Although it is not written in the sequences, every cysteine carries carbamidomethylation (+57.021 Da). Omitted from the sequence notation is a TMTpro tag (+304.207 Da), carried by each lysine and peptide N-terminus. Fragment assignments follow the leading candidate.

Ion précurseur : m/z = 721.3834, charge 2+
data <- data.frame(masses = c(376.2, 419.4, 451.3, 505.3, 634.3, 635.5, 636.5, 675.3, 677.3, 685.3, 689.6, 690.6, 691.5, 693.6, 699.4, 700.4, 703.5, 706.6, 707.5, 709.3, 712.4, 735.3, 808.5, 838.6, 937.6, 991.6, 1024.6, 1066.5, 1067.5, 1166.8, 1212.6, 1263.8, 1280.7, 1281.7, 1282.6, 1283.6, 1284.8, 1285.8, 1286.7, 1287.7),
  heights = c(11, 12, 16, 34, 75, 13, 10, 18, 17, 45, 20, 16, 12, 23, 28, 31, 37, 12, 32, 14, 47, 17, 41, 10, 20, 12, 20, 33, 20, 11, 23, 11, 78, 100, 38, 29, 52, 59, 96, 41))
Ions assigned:
376.2,b1 or y6²⁺
505.3,b2
634.3,b3
635.5,b3 M+1
712.4,prec-H2O²⁺
808.5,y7
838.6,b5
937.6,y8
1066.5,y9
Putative IDs:
  AEEGFTQVTR - 0.99
Formula: C56[13C]7H101N15[15N]2O21
Precursor mass error: -0.8 ppm
Explained intensity: 23%
Bond coverage: 4 of 9
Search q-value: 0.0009
Source protein: RNA-binding protein PNO1 (PNO1, Q9NRX1)
Stretches of unproven order: G4-F5, T6-R10

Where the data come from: The biological material was derived from Homo sapiens. Recorded for this sample: strain: HEK293T; material: cell lysate, soluble fraction after heating; treatment: thermal gradient 42-62 °C (PISA); fraction: 3. Digestion enzyme: trypsin. Fragmentation by CID; spectra measured on Orbitrap Eclipse. Fragment m/z values are accurate only to about 0.5.